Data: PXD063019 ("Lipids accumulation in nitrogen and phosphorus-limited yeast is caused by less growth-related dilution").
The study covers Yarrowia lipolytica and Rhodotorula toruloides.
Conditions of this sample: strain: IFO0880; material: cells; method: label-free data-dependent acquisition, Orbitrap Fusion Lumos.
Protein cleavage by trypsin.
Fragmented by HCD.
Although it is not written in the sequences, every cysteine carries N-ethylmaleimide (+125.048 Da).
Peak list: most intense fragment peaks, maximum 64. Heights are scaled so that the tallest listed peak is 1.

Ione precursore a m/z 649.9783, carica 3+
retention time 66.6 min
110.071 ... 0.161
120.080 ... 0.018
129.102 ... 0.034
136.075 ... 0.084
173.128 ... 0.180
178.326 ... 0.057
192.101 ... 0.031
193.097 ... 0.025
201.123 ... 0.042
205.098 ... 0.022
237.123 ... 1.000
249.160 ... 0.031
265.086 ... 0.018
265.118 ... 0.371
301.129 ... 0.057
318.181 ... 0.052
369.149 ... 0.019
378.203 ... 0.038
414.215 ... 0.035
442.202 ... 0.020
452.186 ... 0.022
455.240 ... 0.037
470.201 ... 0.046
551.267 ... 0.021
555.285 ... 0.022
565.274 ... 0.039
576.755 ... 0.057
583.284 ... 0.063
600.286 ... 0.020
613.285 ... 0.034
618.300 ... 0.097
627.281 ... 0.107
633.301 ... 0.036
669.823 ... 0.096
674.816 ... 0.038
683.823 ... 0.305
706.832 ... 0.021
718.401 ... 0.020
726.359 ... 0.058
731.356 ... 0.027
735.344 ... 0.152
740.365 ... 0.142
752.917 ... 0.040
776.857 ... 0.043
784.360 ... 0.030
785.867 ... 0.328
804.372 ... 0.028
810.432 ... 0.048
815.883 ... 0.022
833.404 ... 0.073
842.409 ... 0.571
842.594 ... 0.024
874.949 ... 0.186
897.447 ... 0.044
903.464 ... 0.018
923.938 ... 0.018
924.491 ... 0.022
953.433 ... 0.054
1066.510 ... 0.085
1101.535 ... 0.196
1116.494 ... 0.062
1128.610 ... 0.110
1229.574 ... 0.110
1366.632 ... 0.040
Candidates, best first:
#1 TYLTGSSHPTVADYHLW	firm, 99%
Modified residues: none | Elemental formula: C90H126N22O27 | Explained intensity: 62%
Matched peaks:
  110.07 Imm-H
  136.08 Imm-Y
  173.13 int TV-CO
  201.12 int TV
  205.10 y1
  237.12 a2
  265.12 b2
  301.13 int YH
  318.18 y2
  369.15 int GSSH
  378.20 b3
  414.22 int YHL
  455.24 y3
  551.27 y9^2
  618.30 y4
  706.83 y12^2
  735.34 y13^2
  776.86 y14-H2O^2
  785.87 y14^2
  804.37 y6
  815.88 b15^2
  833.40 y15-H2O^2
  842.41 y15^2
  923.94 y16^2
  1101.54 y9